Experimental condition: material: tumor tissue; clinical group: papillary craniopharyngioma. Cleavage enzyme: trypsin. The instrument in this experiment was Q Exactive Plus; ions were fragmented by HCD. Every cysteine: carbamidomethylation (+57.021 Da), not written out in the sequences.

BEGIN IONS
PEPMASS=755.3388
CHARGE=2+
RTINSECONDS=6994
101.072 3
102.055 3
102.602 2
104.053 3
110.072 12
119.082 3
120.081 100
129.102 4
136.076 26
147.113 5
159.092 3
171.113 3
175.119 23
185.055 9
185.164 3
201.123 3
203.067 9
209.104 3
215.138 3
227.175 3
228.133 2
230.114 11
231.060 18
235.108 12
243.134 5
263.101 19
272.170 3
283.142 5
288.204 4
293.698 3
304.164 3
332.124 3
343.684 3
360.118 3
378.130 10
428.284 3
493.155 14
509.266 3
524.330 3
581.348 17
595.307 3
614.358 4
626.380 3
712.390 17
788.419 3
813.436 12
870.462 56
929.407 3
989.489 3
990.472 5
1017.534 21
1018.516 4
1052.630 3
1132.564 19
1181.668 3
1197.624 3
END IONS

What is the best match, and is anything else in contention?
DDFDFGTMGHVIR (prob. 90%)

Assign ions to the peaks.
* 104.053 = Imm-M
* 110.072 = Imm-H
* 120.081 = Imm-F
* 175.119 = y1
* 203.067 = a2
* 231.060 = b2
* 235.108 = int. DF-CO
* 263.101 = int. DF
* 288.204 = y2
* 360.118 = b3-H2O
* 378.130 = b3
* 493.155 = b4
* 509.266 = y9²⁺
* 524.330 = y4
* 581.348 = y5
* 712.390 = y6
* 813.436 = y7
* 870.462 = y8
* 1017.534 = y9
* 1132.564 = y10